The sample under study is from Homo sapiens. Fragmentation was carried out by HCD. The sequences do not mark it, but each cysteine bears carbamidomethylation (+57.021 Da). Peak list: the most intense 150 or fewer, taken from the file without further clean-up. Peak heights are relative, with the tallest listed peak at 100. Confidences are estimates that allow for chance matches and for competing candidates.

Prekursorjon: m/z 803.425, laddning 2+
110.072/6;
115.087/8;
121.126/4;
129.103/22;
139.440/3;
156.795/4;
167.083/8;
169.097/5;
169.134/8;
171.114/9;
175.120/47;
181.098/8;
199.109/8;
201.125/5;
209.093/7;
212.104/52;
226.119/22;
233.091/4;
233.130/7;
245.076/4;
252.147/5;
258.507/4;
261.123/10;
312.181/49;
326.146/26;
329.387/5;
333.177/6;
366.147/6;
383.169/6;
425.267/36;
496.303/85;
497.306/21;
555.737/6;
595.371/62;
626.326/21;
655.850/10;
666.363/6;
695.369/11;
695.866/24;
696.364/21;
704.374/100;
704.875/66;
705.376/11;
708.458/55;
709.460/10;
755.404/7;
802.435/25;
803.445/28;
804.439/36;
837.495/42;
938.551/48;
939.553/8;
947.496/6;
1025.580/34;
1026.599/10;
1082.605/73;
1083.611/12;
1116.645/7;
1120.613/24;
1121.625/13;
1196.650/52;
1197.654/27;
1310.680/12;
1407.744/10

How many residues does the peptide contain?
15 residues long.

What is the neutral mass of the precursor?
1604.835 Da, i.e. (m/z − 1.00728) × 2.

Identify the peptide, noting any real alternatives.
PTPNNGSTELVALHR (prob. 99%)

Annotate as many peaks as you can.
110.072 → immonium H
171.114 → a2+
175.120 → y1+
181.098 → b2-H2O+
199.109 → b2+
212.104 → internal PN
312.181 → y2+
326.146 → internal PNN
383.169 → internal PNNG
425.267 → y3+
496.303 → y4+
497.306 → y4+ iso1
595.371 → y5+
655.850 → y12++
695.369 → y13-H2O++
695.866 → y13-NH3++
696.364 → y13-NH3++ iso1
704.374 → y13++
704.875 → y13++ iso1
705.376 → y13++ iso2
708.458 → y6+
709.460 → y6+ iso1
837.495 → y7+
938.551 → y8+
939.553 → y8+ iso1
1025.580 → y9+
1082.605 → y10+
1083.611 → y10+ iso1
1196.650 → y11+
1197.654 → y11+ iso1
1310.680 → y12+
1407.744 → y13+

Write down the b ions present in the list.
b2.

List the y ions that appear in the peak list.
y1, y2, y3, y4, y5, y6, y7, y8, y9, y10, y11, y12 and y13.